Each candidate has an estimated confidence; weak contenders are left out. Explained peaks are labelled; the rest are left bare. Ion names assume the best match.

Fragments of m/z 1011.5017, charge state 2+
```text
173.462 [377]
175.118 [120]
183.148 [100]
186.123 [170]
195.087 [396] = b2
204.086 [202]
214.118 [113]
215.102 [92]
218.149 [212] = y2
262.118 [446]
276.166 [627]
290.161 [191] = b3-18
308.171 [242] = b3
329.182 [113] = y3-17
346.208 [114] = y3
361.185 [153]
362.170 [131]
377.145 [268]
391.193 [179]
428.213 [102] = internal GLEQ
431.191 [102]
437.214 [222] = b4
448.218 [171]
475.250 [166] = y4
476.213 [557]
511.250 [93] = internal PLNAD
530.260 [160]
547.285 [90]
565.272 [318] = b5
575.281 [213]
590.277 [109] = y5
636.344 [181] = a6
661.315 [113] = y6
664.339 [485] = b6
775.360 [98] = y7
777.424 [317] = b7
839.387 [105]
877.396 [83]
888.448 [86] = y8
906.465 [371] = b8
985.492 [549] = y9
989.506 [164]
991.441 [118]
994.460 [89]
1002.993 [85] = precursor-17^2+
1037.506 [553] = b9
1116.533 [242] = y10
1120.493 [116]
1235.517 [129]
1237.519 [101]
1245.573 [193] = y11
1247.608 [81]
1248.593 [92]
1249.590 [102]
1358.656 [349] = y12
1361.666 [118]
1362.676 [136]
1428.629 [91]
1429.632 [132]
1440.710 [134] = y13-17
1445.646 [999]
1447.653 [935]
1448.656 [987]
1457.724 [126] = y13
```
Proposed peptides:
#1 HGLEQVIEMPLNADEQAK | near certain
Bond coverage: 15 of 17 | Measured neutral mass: 2020.989 Da | Order not fixed by the main ion series: H1-G2, A17-K18

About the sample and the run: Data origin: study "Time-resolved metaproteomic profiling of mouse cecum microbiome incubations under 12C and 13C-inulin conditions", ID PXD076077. Mouse cecal microbial communities were incubated anaerobically in diluted medium with inulin, either unlabeled or uniformly 13C-labeled, to trace substrate assimilation into proteins by proteomic stable isotope probing. Samples were taken over a 24-hour time course (0–24 h) with biological replicates and analysed by label-free metaproteomics. Protease for the digest: trypsin. MS instrument: Orbitrap Fusion | fragmentation: HCD.